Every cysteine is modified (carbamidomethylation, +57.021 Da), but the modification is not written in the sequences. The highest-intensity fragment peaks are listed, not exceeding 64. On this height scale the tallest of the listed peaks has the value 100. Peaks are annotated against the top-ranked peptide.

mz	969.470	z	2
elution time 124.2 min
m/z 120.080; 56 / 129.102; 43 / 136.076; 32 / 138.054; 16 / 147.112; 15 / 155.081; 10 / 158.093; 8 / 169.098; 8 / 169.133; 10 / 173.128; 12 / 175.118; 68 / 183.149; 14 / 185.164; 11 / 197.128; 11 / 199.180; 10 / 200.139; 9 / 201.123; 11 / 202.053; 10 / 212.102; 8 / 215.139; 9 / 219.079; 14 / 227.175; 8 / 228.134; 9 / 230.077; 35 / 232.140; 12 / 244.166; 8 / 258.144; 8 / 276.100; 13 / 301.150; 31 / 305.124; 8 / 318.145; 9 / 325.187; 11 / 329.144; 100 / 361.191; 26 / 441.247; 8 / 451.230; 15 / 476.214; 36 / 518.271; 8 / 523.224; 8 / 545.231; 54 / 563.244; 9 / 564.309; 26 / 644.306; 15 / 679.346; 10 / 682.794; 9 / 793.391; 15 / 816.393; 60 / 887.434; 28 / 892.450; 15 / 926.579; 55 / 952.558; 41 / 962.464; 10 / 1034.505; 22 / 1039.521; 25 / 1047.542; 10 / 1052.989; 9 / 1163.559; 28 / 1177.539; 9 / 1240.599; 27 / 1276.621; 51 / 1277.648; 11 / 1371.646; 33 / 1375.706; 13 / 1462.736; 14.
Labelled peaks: 147.112 y1; 518.271 y4; 816.393 y7; 887.434 y8; 1034.505 y9; 1163.559 y10; 1276.621 y11; 1375.706 y12; 1462.736 y13; 230.077 b2; 329.144 b3; 476.214 b4; 563.244 b5; 129.102 y1-H2O; 679.346 y12-H2O(2+); 545.231 b5-H2O; 644.306 b6-H2O; 301.150 a3; 169.098 internal-AP; 523.224 internal-PSNHS; 120.080 imm(F)
ID: (+43.01)-GEVFSVLEFAPSNHSFK
Probability: 0.99
Calculated mass: 1936.9319 Da
Share of listed intensity explained: 48%
Backbone bonds with an ion: 11 of 16
Protein match: (E3-independent) E2 ubiquitin-conjugating enzyme (UBE2O, Q9C0C9)
Organism: Homo sapiens
Measured neutral mass: 1936.925 Da

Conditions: This sample is of Homo sapiens origin. Sample conditions: run type: fraction series; strain: HEK293; material: cells; dose: 1 mg peptide; fraction: 02. Enzyme used for proteolysis: trypsin. Fragmentation | HCD.